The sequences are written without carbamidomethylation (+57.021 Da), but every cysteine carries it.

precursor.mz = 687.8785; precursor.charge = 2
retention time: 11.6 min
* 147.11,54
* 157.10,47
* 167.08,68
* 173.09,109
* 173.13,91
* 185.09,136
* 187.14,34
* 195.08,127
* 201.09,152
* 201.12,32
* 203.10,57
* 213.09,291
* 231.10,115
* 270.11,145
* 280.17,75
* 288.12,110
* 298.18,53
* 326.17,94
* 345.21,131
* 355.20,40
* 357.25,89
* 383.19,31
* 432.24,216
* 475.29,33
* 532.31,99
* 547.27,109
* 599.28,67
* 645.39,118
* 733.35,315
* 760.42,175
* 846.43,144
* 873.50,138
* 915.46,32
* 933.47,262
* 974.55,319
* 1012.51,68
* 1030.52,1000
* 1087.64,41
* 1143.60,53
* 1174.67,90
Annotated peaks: y(1) (147.11), a(2) (173.09), b(2) (201.09), b(3)-H2O (270.11), b(3) (288.12), b(4)-H2O (383.19), y(4) (475.29), y(5) (532.31), y(6) (645.39), y(7) (760.42), y(8) (873.50), y(9) (974.55), y(10) (1087.64), y(11) (1174.67)
Possible peptides:
  AESITLDLGSQIK (0.99)
PTMs: none
Molecular formula: C59H103N15O22
Calculated mass: 1373.7402 Da
Mass error: +1.6 ppm
Explained intensity: 30%
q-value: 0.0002
Order not fixed by the main ion series: A1-E2, S10-I12
Further peaks fit a co-eluting peptide: ETLPSIWDSPTK (2+, m/z 687.35): b(2) (231.10), y(3) (345.21), y(4) (432.24), y(5) (547.27), y(6) (733.35), y(7) (846.43), y(8) (933.47), y(9) (1030.52), y(10) (1143.60)

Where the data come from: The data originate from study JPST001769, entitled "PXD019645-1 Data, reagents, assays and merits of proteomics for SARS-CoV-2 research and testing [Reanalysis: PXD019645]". Cell line proteomes, likely fractionated for deep coverage and in part stable isotope labelled; LC-MS/MS on Orbitrap Fusion Lumos; reprocessed with MaxQuant. The sample was digested using trypsin. The experiment used Orbitrap Fusion Lumos as its mass spectrometer.